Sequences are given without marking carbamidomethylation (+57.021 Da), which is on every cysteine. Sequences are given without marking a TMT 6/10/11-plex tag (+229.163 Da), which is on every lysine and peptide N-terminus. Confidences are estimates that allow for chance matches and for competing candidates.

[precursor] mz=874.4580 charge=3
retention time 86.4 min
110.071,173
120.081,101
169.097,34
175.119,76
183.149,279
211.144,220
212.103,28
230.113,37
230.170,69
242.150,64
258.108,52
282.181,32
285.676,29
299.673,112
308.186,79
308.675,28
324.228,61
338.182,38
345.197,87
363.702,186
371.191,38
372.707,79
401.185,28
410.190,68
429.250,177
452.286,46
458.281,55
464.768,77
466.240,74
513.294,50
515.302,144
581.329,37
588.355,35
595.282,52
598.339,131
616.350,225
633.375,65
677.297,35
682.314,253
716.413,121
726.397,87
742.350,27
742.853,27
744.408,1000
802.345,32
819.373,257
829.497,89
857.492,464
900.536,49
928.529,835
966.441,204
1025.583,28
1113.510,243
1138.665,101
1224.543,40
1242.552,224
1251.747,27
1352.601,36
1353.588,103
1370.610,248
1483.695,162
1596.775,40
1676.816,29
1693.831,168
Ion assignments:
744.41: b5
928.53: b7
857.49: b6
183.15: internal-PI-CO
819.37: y6
682.31: y5
1370.61: y10
1113.51: y8
616.35: b4
1242.55: y9
211.14: internal-PI
966.44: y7
110.07: Imm-H
1693.83: y13
1483.70: y11
515.30: b3
598.34: b4-H2O
716.41: a5
1353.59: y10-NH3
1138.67: b9
120.08: Imm-F
829.50: a6
345.20: b1
726.40: b5-H2O
175.12: y1
466.24: y3
230.17: intact tag
410.19: y6^2
242.15: internal-QL
324.23: internal-PII
458.28: b2
595.28: y4
258.11: internal-QE
900.54: a7
452.29: internal-PIIQ
1224.54: y9-H2O
1596.78: y12
371.19: internal-IQE
338.18: y2
581.33: internal-PIIQE
230.11: internal-TQ
1352.60: y10-H2O
677.30: y10-NH3^2
588.36: a4
169.10: internal-AP
802.35: y6-NH3
282.18: internal-LAP
1676.82: y13-NH3
401.19: y6-H2O^2
1025.58: b8
212.10: internal-TQ-H2O
1251.75: b10
742.85: y11^2 M+1
742.35: y11^2
Best match: DLGTQLAPIIQEFFHSEQYR, 99%
Modifications: only the fixed ones | Elemental formula: C117[13C]4H182N29[15N]O35 | Monoisotopic mass: 2620.3488 Da | Matched intensity: 89% | Bonds covered: 19 of 19 | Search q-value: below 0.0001 | From protein: 3-hydroxyanthranilate 3,4-dioxygenase (Haao, Q78JT3) | Location: 136-155 | Taxon: Mus musculus | Precursor neutral mass: 2620.352 Da

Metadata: The biological material was derived from Mus musculus. The sample: strain: C57BL/6N; sex: male and female mixed in TMT set. Proteolysis was carried out with trypsin. Mass spectrometer: Orbitrap Exploris 240. Fragmentation method: HCD.